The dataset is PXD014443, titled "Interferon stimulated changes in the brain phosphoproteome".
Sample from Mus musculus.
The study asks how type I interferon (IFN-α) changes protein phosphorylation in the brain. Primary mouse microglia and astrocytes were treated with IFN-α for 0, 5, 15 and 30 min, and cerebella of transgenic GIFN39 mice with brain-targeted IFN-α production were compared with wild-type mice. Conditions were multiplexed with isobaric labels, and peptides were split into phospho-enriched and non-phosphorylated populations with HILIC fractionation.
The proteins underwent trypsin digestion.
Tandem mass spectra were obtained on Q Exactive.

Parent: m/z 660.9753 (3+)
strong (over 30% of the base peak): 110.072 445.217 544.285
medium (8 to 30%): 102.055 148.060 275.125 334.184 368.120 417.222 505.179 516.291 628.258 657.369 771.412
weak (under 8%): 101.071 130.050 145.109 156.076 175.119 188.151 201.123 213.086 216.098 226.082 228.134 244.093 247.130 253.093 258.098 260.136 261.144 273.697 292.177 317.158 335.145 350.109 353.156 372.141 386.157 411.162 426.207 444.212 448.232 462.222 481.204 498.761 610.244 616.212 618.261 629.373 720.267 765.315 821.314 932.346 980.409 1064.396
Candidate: (itraq4)-DGQVINETSQHHDDLE
Est. probability: 99%
Elemental formula: C78[13C]3H125N24[15N]O33
Error: +4.9 ppm
Explained intensity: 85%
Cleavages seen: 11 of 15
Organism: Mus musculus
Precursor neutral mass: 1979.904 Da
Residues the ladder does not order: E7-T8, S9-Q10, H12-D14
Interpreted peaks:
148.060,y(1)
261.144,y(2)
628.258,y(5)
765.315,y(6)
980.409,y(8)
260.136,b(1)
317.158,b(2)
445.217,b(3)
544.285,b(4)
657.369,b(5)
771.412,b(6)
130.050,y(1)-H2O
610.244,y(5)-H2O
417.222,a(3)
516.291,a(4)
629.373,a(5)
216.098,int SQ
226.082,int NE-H2O
228.134,int QV
244.093,int NE
247.130,int HH-CO
253.093,int HD
275.125,int HH
335.145,int SQH-H2O
353.156,int SQH
368.120,int HDD
481.204,int HDDL
505.179,int HHDD
101.071,imm Q
102.055,imm E
110.072,imm H
145.109,intact tag